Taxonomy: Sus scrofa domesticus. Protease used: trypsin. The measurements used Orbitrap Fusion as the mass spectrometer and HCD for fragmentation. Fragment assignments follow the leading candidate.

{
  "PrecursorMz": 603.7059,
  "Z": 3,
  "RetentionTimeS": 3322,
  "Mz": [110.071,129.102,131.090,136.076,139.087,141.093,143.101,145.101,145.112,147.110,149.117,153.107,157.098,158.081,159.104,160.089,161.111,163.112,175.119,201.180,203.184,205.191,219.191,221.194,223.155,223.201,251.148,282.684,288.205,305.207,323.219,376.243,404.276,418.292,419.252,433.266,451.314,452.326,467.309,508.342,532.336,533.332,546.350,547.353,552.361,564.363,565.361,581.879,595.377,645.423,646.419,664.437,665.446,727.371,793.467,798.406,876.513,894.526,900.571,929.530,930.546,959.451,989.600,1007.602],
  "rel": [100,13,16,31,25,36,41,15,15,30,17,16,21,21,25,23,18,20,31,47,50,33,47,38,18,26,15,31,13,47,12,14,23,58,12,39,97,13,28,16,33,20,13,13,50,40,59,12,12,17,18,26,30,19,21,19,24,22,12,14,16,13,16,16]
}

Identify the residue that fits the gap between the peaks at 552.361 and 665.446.
The distance between the peaks is 113.085, which fits the residue mass of leucine or isoleucine (L/I), 113.084.

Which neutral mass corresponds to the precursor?
1808.096 Da, from (m/z − 1.00728) × 3.

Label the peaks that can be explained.
y1 +K[iTRAQ8plex] at 451.314; y2 +T at 552.361; y3 +I at 665.446; b1 +[iTRAQ8plex]-L at 418.292; b2 +F at 565.361; b3 +V at 664.437; b4 +E at 793.467; b5 +T at 894.526; b6 +L at 1007.602; b2-H2O at 547.353; b3-H2O at 646.419; b5-H2O at 876.513; b6-H2O at 989.600; immonium H at 110.071

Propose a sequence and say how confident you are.
[iTRAQ8plex]-LFVETLHITK[iTRAQ8plex] (confidence 0.99)

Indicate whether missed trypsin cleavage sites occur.
None.

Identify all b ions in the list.
b1, b2, b3, b4, b5 and b6.

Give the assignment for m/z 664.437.
The peak at m/z 664.437 is b3: the first 3 residues (LFV), charge 1+.